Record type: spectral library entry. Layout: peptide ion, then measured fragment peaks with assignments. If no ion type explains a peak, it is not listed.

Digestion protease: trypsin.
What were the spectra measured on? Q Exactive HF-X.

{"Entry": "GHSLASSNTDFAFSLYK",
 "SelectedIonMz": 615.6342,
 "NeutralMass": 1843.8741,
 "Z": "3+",
 "moz": [110.072, 120.081, 129.102, 130.086, 136.076, 147.113, 173.128, 195.087, 201.124, 225.099, 282.120, 310.176, 419.196, 466.241, 510.293, 535.263, 553.271, 622.295, 657.360, 728.399, 875.465, 970.423, 990.493],
 "relInt": [70, 100, 71, 24, 52, 43, 28, 36, 16, 16, 15, 39, 11, 30, 25, 13, 13, 10, 36, 39, 29, 11, 19],
 "label": ["imm. H", "imm. F", "y1-H2O", "y1-NH3", "imm. Y", "y1", "SL-CO internal", "b2", "SL internal", "HS internal", "b3", "y2", "b9-H2O²⁺", "b5", "y4", "b6-H2O", "b6", "b7-H2O", "y5", "y6", "y7", "b10", "y8"]}
Chance of being right: 99%